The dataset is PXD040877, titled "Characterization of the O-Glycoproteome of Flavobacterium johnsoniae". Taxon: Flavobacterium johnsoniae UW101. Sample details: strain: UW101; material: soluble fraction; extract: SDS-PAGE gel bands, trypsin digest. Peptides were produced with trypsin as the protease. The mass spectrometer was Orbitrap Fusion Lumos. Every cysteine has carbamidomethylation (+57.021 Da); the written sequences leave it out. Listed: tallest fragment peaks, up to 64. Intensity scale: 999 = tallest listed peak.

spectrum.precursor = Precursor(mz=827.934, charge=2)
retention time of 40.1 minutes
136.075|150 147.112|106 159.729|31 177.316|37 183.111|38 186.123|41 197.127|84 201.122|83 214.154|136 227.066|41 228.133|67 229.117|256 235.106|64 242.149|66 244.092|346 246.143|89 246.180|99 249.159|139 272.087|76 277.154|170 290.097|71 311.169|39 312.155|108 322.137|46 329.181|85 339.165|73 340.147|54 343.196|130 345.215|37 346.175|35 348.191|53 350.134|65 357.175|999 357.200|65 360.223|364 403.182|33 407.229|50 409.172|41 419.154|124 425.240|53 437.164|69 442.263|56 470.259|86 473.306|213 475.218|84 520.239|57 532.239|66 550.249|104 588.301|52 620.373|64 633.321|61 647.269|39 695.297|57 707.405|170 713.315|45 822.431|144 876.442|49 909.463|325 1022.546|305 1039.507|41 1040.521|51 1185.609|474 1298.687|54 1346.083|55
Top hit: IDQIYLSDSFINVK (confidence 99%)
Mods: none | Elemental formula: C76H119N17O24 | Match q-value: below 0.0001 | From protein: AsmA family protein (Fjoh_1548, A5FJN3) | Protein's organism: Flavobacterium johnsoniae | Precursor neutral mass: 1653.853 Da | Stretches of unproven order: I1-D2
Annotation:
136.08,imm(Y)
147.11,y1
201.12,a2
214.15,internal QI-CO
228.13,internal IN
229.12,b2
235.11,internal SF
242.15,internal QI
244.09,internal DQ
246.18,y2
249.16,internal IY-CO
272.09,internal SDS-H2O
277.15,internal IY
290.10,internal SDS
329.18,a3
339.17,b3-H2O
340.15,b3-NH3
343.20,y3-NH3
348.19,internal SFI
350.13,internal DSF
357.18,b3
360.22,y3
403.18,internal LSDS
437.16,internal SDSF
442.26,a4
470.26,b4
473.31,y4
520.24,internal DQIY
620.37,y5
633.32,b5
707.41,y6
822.43,y7
909.46,y8
1022.55,y9
1185.61,y10
1298.69,y11